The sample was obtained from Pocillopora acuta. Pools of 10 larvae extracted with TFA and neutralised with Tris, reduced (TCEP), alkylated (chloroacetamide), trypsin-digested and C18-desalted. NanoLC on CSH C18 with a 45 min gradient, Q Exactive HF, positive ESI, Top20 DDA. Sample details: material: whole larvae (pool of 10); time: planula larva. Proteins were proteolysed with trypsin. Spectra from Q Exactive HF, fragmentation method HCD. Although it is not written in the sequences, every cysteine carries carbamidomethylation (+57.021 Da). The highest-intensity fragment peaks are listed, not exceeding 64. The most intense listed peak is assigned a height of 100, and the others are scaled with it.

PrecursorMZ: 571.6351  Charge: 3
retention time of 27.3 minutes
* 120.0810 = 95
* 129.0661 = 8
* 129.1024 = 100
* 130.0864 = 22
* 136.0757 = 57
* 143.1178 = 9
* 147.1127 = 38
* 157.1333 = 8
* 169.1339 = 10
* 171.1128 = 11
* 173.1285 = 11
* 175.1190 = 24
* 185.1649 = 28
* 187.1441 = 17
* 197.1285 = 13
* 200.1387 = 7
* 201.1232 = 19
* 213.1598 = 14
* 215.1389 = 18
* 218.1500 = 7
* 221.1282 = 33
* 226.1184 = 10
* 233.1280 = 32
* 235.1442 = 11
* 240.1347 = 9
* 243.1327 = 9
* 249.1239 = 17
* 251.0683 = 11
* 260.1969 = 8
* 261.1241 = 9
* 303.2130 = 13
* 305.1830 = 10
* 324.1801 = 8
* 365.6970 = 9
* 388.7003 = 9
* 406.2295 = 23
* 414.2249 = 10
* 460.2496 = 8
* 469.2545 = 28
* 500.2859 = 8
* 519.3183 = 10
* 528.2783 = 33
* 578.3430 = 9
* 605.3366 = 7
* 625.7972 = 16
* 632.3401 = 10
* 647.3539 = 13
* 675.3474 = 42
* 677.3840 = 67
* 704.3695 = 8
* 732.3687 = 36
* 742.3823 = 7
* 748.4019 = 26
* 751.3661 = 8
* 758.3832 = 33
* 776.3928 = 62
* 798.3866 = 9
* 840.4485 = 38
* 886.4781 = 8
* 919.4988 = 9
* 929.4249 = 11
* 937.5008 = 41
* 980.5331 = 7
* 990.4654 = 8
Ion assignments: 147.1127 y_1 +K; 218.1500 y_2 +A; 305.1830 y_3 +S; 406.2295 y_4 +T; 519.3183 y_5 +I; 677.3840 y_7 +GT; 840.4485 y_8 +Y; 937.5008 y_9 +P; 469.2545 y_9²⁺; 528.2783 b_4; 675.3474 b_5 +F; 776.3928 b_6 +T; 388.7003 b_6²⁺; 129.1024 y_1-H2O; 130.0864 y_1-NH3; 200.1387 y_2-H2O; 201.1232 y_2-NH3; 919.4988 y_9-H2O; 460.2496 y_9-H2O²⁺; 758.3832 b_6-H2O; 500.2859 a_4; 647.3539 a_5; 748.4019 a_6; 187.1441 int. TI-CO; 197.1285 int. TI-H2O; 215.1389 int. TI; 221.1282 int. FT-CO; 233.1280 int. PY-CO; 249.1239 int. FT; 261.1241 int. PY; 120.0810 immonium F; 136.0757 immonium Y
Best candidate: LREEFTPYGTITSAK
Match probability: 99%
Next best: none close
Modified residues: none | Chemical formula: C77H121N19O25 | Precursor error: +3.1 ppm | Bond coverage: 10 of 14 | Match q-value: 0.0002 | Observed mass: 1711.883 Da | Order not fixed by the main ion series: L1-E4, G9-T10